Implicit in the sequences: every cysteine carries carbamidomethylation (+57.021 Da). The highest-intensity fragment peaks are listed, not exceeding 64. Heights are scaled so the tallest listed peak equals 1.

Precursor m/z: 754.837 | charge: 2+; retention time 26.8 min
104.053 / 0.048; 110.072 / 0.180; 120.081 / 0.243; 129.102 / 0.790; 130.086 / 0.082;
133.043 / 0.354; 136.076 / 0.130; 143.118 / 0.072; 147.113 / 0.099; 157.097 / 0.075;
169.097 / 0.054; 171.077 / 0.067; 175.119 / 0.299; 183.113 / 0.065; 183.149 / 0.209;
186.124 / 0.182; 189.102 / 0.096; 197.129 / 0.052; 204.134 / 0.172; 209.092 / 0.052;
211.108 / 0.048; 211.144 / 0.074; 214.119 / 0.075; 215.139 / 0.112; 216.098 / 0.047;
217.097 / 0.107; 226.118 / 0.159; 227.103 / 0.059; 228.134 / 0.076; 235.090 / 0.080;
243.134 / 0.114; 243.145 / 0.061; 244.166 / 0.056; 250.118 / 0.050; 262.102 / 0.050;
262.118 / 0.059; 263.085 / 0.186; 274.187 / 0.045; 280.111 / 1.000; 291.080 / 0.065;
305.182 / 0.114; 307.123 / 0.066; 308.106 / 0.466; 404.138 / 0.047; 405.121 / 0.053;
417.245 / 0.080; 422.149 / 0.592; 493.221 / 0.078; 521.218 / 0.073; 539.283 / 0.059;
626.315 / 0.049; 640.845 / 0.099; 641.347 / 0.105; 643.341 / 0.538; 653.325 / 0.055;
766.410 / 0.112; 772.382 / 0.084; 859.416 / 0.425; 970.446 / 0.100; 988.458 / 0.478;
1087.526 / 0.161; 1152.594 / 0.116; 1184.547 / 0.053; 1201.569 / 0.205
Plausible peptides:
#1 CFNVESEPELER (secure)
Chemical formula: C63H97N17O24S
Cleavages seen: 8 of 11
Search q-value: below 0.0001
Precursor neutral mass: 1507.659 Da
Order not shown by the fragments: C1-F2, P8-E9, L10-E11
Explained peaks: immonium F 120.081, a1 133.043, y1 175.119, internal NV-CO 186.124, internal EP-H2O 209.092, internal NV 214.119, internal EL-CO 215.139, internal EP 227.103, internal EL 243.134, internal FN 262.118, a2 280.111, b2 308.106, b3-H2O 404.138, b3-NH3 405.121, y3 417.245, b3 422.149, a4 493.221, b4 521.218, y5-NH3 626.315, y5 643.341, y6 772.382, y7 859.416, y8-H2O 970.446, y8 988.458, y9 1087.526, y10-NH3 1184.547, y10 1201.569
Probably co-isolated: LNKGDTILNSFTGK (2+), giving y1 147.113, y2 204.134, b2 228.134, y3 305.182, y5 539.283, y6 653.325, y7 766.410, y11 1152.594

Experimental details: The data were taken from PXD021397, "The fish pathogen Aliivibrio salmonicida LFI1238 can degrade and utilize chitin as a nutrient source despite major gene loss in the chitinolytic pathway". The biological material was derived from Aliivibrio salmonicida LFI1238. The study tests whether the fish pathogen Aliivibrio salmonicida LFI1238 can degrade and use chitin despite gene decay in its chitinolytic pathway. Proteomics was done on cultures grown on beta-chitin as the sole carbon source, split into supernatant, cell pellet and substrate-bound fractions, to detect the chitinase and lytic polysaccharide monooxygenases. The protease used was trypsin. Note that the data were acquired on Q Exactive with HCD fragmentation.